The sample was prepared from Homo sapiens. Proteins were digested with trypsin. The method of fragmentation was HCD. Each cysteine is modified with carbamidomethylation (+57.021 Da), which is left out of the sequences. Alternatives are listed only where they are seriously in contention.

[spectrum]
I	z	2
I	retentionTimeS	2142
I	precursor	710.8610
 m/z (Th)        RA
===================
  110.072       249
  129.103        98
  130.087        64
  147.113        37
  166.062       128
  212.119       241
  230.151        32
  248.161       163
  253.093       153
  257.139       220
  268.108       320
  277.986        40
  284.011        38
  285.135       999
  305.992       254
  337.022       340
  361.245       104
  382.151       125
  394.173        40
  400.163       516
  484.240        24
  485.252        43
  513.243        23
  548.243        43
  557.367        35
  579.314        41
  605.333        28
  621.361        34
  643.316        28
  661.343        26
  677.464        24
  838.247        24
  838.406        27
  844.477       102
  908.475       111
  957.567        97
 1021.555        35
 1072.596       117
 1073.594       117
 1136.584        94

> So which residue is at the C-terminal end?
K, that is, lysine.

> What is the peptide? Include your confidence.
{"FHDIGTEM(ox)IITK": 0.99}

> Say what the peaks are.
110.072 imm H | 129.103 y1-H2O | 130.087 y1-NH3 | 147.113 y1 | 230.151 y2-H2O | 248.161 y2 | 253.093 internal-HD | 257.139 a2 | 285.135 b2 | 361.245 y3 | 382.151 b3-H2O | 400.163 b3 | 485.252 a4 | 513.243 b4 | 557.367 y5-CH4SO | 621.361 y5 | 844.477 y8-CH4SO | 908.475 y8 | 957.567 y9-CH4SO | 1021.555 y9 | 1136.584 y10

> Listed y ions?
y1, y2, y3, y5, y8, y9 and y10.

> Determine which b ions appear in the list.
b2, b3 and b4.